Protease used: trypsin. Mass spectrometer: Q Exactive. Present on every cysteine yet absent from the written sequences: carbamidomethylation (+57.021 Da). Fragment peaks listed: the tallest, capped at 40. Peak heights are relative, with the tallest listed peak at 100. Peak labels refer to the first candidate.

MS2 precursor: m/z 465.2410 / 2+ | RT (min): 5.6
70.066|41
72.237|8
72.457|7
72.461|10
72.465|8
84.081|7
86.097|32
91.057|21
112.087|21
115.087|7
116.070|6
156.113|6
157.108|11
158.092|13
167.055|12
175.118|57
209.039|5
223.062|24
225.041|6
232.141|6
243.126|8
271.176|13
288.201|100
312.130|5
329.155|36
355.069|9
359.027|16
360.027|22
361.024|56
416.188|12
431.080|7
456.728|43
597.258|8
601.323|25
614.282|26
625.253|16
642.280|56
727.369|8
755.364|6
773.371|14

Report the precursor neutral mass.
With 1.00728 as the proton mass, (m/z − 1.00728) × 2 = 928.467 Da.

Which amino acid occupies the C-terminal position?
That is arginine (R).

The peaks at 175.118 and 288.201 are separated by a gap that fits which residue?
Difference 113.083, in line with leucine or isoleucine (L/I) (residue mass 113.084).

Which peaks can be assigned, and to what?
{"y(1) +R": 175.118, "y(2) +L": 288.201, "y(5) +SPE": 601.323, "y(7) +GD": 773.371, "b(3) +RGD": 329.155, "b(4) +S": 416.188, "b(6) +PE": 642.280, "b(7) +L": 755.364, "y(1)-H2O": 157.108, "y(1)-NH3": 158.092, "y(2)-NH3": 271.176, "b(3)-NH3": 312.130, "b(6)-NH3": 625.253, "a(6)": 614.282, "a(7)": 727.369, "precursor-NH3^2": 456.728, "Imm-P": 70.066, "Imm-L/I": 86.097, "Imm-R-NH3": 112.087}

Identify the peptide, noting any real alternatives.
RGDSPELR
Conf.: near certain
Other contenders: none

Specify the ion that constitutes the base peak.
m/z 288.201 is y(2): the last 2 residues (LR), charge 1+.

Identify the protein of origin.
Cobalt-precorrin-3B C(17)-methyltransferase (cbiH, A0A0K2GAP9), residues 107 to 114.

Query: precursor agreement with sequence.
Computed m/z 465.2436, giving -5.6 ppm error.